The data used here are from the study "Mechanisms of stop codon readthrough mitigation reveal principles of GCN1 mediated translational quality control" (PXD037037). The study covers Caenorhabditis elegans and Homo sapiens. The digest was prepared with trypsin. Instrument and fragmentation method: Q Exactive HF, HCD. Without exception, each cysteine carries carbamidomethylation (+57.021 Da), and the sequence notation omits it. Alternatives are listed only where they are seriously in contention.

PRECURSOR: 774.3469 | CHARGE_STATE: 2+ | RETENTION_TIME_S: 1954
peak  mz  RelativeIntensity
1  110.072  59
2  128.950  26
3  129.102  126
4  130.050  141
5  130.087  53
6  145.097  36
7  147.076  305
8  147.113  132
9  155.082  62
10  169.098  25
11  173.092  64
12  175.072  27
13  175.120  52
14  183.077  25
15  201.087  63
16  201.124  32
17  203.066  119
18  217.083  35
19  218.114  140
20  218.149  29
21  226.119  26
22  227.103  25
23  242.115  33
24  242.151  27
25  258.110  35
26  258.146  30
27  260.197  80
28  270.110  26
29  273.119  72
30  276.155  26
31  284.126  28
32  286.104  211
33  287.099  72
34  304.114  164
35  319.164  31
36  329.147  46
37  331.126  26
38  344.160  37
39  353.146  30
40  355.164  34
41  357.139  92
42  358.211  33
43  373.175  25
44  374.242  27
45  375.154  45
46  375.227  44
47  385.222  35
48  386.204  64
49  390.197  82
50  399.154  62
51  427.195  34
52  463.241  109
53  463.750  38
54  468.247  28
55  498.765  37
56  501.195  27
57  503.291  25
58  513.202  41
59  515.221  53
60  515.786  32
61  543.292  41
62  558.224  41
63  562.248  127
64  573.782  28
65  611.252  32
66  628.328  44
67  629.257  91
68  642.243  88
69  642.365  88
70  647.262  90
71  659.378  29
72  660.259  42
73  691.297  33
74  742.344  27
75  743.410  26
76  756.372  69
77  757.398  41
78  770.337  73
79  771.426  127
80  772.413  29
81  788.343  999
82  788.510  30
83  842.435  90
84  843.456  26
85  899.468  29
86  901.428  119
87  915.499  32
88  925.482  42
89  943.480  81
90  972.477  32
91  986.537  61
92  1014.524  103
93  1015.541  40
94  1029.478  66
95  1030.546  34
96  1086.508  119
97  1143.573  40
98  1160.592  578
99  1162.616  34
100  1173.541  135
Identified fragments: {"y(1)+ +K": 147.113, "y(2)+ +E": 276.155, "y(3)+ +N": 390.197, "y(5)+ +GD": 562.248, "y(6)+ +E": 691.297, "y(7)+ +P": 788.343, "y(8)+ +I": 901.428, "y(10)+ +GA": 1029.478, "y(11)+ +G": 1086.508, "y(12)+ +S": 1173.541, "b(2)+ +SD": 203.066, "b(3)+ +T": 304.114, "b(4)+ +A": 375.154, "b(8)+": 647.262, "y(1)-H2O+": 129.102, "y(1)-NH3+": 130.087, "y(2)-H2O+": 258.146, "y(3)-NH3+": 373.175, "y(7)-H2O+": 770.337, "b(3)-H2O+": 286.104, "b(4)-H2O+": 357.139, "b(6)-H2O+": 501.195, "b(8)-H2O+": 629.257, "b(9)-H2O+": 742.344, "a(2)+": 175.072, "TA-CO internal": 145.097, "TA-H2O internal": 155.082, "TA internal": 173.092, "DT internal": 217.083, "PE internal": 227.103, "GAI internal": 242.151, "ASGG internal": 273.119, "PEG internal": 284.126, "GDN internal": 287.099, "PEGD internal": 399.154}
Suggested sequence: SDTASGGAIPEGDNEK
P(correct): 99%
Monoisotopic mass: 1546.6747 Da; Error: +2.9 ppm; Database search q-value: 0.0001